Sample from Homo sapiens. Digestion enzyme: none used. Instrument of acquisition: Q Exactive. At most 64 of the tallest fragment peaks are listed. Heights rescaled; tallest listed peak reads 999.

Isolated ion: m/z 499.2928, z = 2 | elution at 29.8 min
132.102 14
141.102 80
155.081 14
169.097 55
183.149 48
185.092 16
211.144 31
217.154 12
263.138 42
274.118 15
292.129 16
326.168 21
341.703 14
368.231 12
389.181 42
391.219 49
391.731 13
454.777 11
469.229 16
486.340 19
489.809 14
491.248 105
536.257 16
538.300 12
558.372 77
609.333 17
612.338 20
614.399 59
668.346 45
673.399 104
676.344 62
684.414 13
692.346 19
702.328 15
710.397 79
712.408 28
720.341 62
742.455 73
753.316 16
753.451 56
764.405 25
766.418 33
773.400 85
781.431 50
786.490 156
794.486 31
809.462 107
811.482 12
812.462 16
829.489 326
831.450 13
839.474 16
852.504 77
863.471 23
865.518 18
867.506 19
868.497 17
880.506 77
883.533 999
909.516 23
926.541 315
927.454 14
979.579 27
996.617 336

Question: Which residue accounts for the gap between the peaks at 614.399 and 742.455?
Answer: Observed difference: 128.056. Matching residue: glutamine (Q). Residue mass: 128.059.

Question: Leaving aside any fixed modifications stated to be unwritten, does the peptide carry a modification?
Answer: No reportable modification.

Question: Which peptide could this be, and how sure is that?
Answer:
1) APSQQRLVV [0.99]

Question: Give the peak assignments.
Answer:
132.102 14 ?
141.102 80 a2
155.081 14 ?
169.097 55 b2
183.149 48 ?
185.092 16 ?
211.144 31 ?
217.154 12 y2
263.138 42 ?
274.118 15 ?
292.129 16 ?
326.168 21 b6-NH3²⁺
341.703 14 ?
368.231 12 ?
389.181 42 ?
391.219 49 b7²⁺
391.731 13 ?
454.777 11 ?
469.229 16 ?
486.340 19 y4
489.809 14 ?
491.248 105 ?
536.257 16 ?
538.300 12 ?
558.372 77 ?
609.333 17 ?
612.338 20 ?
614.399 59 y5
668.346 45 b6
673.399 104 ?
676.344 62 ?
684.414 13 ?
692.346 19 ?
702.328 15 ?
710.397 79 int(PSQQRL)
712.408 28 ?
720.341 62 ?
742.455 73 y6
753.316 16 ?
753.451 56 ?
764.405 25 b7-NH3
766.418 33 ?
773.400 85 ?
781.431 50 b7
786.490 156 ?
794.486 31 ?
809.462 107 ?
811.482 12 y7-H2O
812.462 16 y7-NH3
829.489 326 y7
831.450 13 ?
839.474 16 ?
852.504 77 a8
863.471 23 b8-NH3
865.518 18 ?
867.506 19 ?
868.497 17 ?
880.506 77 b8
883.533 999 ?
909.516 23 y8-NH3
926.541 315 y8
927.454 14 ?
979.579 27 ?
996.617 336 ?

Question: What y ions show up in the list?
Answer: y2, y4, y5, y6, y7 and y8.

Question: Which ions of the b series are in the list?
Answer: b2, b6, b7 and b8.

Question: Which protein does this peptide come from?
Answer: Cytosolic iron-sulfur assembly component 3 (CIAO3, Q9H6Q4), residues 105 to 113.

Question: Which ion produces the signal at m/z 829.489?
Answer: The peak at m/z 829.489 is the ion y7, which here means the last 7 residues (SQQRLVV), charge 1+.